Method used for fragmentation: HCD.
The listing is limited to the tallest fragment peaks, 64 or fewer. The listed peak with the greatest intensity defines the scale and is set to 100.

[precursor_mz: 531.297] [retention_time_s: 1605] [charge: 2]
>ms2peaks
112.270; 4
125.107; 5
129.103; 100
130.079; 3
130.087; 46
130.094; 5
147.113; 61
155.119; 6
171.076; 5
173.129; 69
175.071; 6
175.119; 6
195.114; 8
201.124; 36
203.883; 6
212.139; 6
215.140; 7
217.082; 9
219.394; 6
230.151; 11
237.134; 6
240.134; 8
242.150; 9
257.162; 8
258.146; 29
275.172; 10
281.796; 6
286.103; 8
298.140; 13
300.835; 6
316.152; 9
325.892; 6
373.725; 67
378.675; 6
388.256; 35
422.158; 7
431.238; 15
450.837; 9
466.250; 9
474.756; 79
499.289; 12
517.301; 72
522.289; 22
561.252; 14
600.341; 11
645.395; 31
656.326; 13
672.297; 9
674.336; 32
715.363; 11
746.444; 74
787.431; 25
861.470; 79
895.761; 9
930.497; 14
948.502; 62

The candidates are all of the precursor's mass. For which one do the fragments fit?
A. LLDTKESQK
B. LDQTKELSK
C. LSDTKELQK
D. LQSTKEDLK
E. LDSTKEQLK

Candidate C, LSDTKELQK. Ion matches (b and y): 5 for A, 4 for B, 14 for C, 4 for D and 10 for E.

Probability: 0.99
Interpreted peaks:
* 129.103 = y1-H2O
* 130.087 = y1-NH3
* 147.113 = y1
* 173.129 = a2
* 201.124 = b2
* 212.139 = TK-H2O internal
* 217.082 = DT internal
* 230.151 = TK internal
* 242.150 = LQ internal
* 257.162 = y2-H2O
* 258.146 = y2-NH3
* 275.172 = y2
* 298.140 = b3-H2O
* 316.152 = b3
* 373.725 = y6++
* 388.256 = y3
* 431.238 = y7++
* 474.756 = y8++
* 499.289 = y4-H2O
* 517.301 = y4
* 522.289 = p-H2O++
* 645.395 = y5
* 656.326 = b6-H2O
* 674.336 = b6
* 746.444 = y6
* 861.470 = y7
* 930.497 = y8-H2O
* 948.502 = y8